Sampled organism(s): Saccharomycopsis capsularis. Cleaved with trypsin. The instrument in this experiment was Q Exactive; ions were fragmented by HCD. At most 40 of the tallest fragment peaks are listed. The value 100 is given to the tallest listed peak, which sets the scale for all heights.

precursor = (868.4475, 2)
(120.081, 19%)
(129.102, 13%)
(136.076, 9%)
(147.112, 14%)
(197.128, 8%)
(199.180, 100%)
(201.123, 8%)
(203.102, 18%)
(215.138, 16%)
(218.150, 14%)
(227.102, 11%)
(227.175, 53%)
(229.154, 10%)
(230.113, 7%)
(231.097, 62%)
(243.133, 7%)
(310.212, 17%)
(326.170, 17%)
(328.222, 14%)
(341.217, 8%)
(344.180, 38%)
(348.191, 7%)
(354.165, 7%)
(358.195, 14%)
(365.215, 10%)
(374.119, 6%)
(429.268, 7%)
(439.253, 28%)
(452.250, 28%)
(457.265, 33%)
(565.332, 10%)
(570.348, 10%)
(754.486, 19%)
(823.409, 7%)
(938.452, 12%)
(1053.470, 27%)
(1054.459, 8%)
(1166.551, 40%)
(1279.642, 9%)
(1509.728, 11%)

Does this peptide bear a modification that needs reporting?
Yes, modified as follows: deamidation on N7.

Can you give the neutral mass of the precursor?
1734.880 Da, which is the difference m/z − 1.00728 multiplied by 2.

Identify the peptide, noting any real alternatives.
TIIEILN[Deamidated]DEELSFAK
ID confidence: 99%
Competing matches: none in contention

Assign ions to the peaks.
immonium F (120.08), y1-H2O (129.10), y1 (147.11), b2-H2O (197.13), int(II-CO) (199.18), y2-NH3 (201.12), b2 (215.14), y2 (218.15), int(II) (227.18), int(IE) (243.13), b3-H2O (310.21), b3 (328.22), y3-NH3 (348.19), y3 (365.22), int(DEE) (374.12), a4 (429.27), b4-H2O (439.25), y4 (452.25), b4 (457.27), y5 (565.33), b5 (570.35), y7 (823.41), y8 (938.45), y9 (1053.47), y10 (1166.55), y11 (1279.64)